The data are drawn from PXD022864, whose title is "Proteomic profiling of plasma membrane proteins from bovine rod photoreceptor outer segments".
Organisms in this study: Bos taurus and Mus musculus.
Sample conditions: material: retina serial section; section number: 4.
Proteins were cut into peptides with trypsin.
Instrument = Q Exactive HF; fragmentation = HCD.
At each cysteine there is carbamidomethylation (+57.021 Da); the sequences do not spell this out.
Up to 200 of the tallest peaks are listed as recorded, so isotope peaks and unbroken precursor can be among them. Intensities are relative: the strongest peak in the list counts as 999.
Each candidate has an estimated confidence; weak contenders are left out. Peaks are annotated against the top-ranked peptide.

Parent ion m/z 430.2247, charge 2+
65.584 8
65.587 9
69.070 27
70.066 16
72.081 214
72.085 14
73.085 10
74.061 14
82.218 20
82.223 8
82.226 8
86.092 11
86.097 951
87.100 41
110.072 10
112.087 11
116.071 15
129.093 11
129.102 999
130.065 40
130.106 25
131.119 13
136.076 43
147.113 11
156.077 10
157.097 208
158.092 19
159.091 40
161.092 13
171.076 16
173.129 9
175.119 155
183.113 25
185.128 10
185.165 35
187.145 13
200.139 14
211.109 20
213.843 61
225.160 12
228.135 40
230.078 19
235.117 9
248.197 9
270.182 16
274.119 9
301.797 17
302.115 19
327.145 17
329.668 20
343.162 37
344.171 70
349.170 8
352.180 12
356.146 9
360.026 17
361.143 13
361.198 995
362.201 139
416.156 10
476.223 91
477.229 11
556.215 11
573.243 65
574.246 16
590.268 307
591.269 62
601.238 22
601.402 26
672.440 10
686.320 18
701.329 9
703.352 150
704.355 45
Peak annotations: 129.102 is a2, 361.198 is y2, 86.097 is imm(L/I), 590.268 is y4, 72.081 is imm(V), 157.097 is b2, 175.119 is y1, 703.352 is y5, 362.201 is y2 13C, 476.223 is y3, 344.171 is y2-NH3, 573.243 is y4-NH3, 591.269 is y4 13C, 704.355 is y5 13C, 87.100 is imm(L/I) 13C, 159.091 is imm(W), 228.135 is internal IN, 343.162 is internal IND, 130.106 is a2 13C, 230.078 is internal ND, 302.115 is internal DW, 158.092 is y1-NH3, 686.320 is y5-NH3, 270.182 is b3, 574.246 is y4-NH3 13C, 200.139 is internal IN-CO, 352.180 is y5^2, 477.229 is y3 13C, 112.087 is imm(R-NH3), 73.085 is imm(V) 13C, 416.156 is internal NDW, 274.119 is internal DW-CO
Sequence: GVINDWR
Reliability: secure, 99%
Mass error: +0.1 ppm; Explained intensity: 87%; Cleavages seen: 5 of 6